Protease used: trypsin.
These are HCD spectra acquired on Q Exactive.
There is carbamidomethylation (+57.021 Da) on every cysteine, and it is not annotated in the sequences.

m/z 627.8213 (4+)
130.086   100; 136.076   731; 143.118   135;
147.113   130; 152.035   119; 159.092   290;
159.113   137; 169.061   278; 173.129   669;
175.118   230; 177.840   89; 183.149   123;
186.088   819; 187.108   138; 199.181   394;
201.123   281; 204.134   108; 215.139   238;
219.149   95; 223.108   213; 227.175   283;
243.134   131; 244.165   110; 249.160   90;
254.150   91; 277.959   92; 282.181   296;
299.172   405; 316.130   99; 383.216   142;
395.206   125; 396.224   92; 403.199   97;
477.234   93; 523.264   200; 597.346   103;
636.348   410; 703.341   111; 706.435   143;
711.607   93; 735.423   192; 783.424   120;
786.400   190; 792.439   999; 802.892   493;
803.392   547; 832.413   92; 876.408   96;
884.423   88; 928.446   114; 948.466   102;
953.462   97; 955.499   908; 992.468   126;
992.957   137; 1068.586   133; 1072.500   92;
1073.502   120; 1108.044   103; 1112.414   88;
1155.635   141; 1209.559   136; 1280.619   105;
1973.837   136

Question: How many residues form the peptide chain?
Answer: The peptide has 21 residues.

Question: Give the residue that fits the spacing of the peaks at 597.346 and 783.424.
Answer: The peaks are 186.078 apart, matching tryptophan (W) with residue mass 186.079.

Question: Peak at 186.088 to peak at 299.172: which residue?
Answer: The spacing of 113.084 matches leucine or isoleucine (L/I), whose residue mass is 113.084.

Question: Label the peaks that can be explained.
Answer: 175.118 = y1, 383.216 = y3, 597.346 = y5, 783.424 = y6, 1072.500 = y8, 1209.559 = y9, 802.892 = y13 2+, 884.423 = y14 2+, 992.468 = y16 2+, 186.088 = b2, 299.172 = b3, 169.061 = b2-NH3, 396.224 = int PLNA, 136.076 = imm. Y, 159.092 = imm. W, 803.392 = y13 2+ iso1, 1073.502 = y8 iso1

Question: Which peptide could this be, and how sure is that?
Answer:
1. GQILLESYPLNAHCEWTIHAR	99%

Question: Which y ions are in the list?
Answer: y1, y3, y5, y6, y8, y9, y13, y14 and y16.

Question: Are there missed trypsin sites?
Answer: None present.

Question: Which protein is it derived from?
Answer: Inactive serine protease PAMR1 (Pamr1, Q8BU25), residues 137 to 157.

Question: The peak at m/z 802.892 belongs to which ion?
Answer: m/z 802.892: y13 2+, the last 13 residues (PLNAHCEWTIHAR), charge 2+.